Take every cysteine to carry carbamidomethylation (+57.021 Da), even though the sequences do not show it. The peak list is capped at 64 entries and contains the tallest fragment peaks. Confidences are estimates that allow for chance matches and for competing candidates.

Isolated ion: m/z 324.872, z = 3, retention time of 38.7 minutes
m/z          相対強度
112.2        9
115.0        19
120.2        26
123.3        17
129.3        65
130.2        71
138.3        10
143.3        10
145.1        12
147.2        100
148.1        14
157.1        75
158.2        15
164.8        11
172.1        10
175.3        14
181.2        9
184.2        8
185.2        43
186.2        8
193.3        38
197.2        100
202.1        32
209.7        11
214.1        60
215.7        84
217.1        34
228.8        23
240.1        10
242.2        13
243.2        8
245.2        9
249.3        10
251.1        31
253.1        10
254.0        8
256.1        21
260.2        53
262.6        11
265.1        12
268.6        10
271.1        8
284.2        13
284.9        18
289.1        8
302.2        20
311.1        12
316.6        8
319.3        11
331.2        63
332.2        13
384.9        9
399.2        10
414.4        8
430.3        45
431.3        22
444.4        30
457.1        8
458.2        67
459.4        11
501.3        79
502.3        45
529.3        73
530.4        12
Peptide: GRPFALALK
Confidence: 99%
Modified residues: none | Calculated monoisotopic mass: 971.5916 Da | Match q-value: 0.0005 | Protein match: Nonribosomal peptide synthetase MxaA (BK022_27465, A0A1S1NPF9) | Position in protein: 201-209 | Taxon: Methylorubrum extorquens | Order not fixed by the main ion series: G1-R2, F4-A5
Matched peaks: 147.2 (y1) | 529.3 (b5) | 458.2 (b4 or y8++) | 331.2 (y3) | 214.1 (b2) | 260.2 (y2) | 444.4 (y4) | 120.2 (imm. F) | 242.2 (y2-H2O) | 530.4 (b5 M+1) | 311.1 (b3) | 265.1 (b5++)

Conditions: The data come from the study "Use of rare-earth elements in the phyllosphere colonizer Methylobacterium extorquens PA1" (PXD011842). The origin of the sample is Methylorubrum extorquens PA1. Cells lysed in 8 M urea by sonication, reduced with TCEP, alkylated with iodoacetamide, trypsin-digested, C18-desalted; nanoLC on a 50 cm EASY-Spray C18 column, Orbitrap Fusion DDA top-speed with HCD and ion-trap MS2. Sample details: strain: PA1; material: bacterial cells. Cleavage enzyme: trypsin. Spectra were recorded on Orbitrap Fusion using HCD fragmentation. Fragments were measured at unit resolution, so match them within 0.5 m/z.